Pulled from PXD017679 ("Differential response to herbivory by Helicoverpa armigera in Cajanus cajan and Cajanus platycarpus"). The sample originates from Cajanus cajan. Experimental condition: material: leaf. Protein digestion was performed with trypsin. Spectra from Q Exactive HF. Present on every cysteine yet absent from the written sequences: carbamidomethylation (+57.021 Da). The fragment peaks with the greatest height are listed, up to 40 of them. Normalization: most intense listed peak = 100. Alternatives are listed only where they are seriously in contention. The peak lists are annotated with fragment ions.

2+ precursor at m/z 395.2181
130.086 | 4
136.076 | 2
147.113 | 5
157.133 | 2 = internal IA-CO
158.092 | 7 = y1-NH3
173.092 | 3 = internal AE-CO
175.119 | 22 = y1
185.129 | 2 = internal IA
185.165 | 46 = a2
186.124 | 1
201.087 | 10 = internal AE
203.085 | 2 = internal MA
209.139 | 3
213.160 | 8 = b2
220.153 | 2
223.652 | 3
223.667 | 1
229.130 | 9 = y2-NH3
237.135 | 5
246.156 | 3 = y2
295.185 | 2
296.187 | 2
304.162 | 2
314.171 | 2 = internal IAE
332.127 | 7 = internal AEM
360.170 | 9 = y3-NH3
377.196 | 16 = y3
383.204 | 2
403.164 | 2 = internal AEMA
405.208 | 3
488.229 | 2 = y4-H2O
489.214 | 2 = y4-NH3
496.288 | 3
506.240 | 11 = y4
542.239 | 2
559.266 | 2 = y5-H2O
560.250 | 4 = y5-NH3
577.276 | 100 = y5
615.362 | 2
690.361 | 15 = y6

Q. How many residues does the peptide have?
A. It contains 7 residues.

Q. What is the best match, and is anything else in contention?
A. VIAEMAR
Confidence: very strong
Other candidates: none

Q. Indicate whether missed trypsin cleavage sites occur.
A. None were missed.

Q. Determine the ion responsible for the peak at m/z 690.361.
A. The annotation at m/z 690.361 is y6, which stands for the last 6 residues (IAEMAR), charge 1+.